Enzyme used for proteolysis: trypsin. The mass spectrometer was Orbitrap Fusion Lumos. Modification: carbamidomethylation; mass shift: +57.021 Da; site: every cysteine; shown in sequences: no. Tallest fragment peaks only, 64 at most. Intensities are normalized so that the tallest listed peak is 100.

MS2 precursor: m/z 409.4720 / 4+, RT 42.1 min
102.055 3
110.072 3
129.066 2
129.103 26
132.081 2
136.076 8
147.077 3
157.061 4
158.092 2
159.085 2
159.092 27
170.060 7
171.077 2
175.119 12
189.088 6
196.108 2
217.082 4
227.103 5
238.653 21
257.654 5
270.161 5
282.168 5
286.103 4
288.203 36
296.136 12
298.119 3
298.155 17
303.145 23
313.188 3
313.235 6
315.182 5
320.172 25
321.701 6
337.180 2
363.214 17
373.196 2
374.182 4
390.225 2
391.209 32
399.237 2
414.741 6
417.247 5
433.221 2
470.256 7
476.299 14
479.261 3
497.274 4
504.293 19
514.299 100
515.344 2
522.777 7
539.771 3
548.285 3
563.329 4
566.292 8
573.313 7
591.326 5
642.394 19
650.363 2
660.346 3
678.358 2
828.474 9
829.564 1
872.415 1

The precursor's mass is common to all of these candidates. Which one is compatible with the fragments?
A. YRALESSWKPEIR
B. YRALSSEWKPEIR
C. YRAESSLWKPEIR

It's B: YRALSSEWKPEIR.

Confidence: firm
Identified fragments:
y1	175.119
y2	288.203
y3	417.247
y4	514.299
y4(2+)	257.654
y5	642.394
y5(2+)	321.701
y6	828.474
y6(2+)	414.741
y7(2+)	479.261
y8(2+)	522.777
y9(2+)	566.292
b2	320.172
b3	391.209
b3(2+)	196.108
b4	504.293
b5	591.326
b6	678.358
y1-NH3	158.092
y3-H2O	399.237
y4-NH3	497.274
y5-NH3(2+)	313.188
y7-H2O(2+)	470.256
b2-NH3	303.145
b3-H2O	373.196
b3-NH3	374.182
b5-H2O	573.313
b6-H2O	660.346
a3	363.214
a4	476.299
a5	563.329
a6	650.363
int SE-CO	189.088
int SE	217.082
int PE	227.103
int WK	315.182
imm E	102.055
imm Y	136.076
imm W	159.092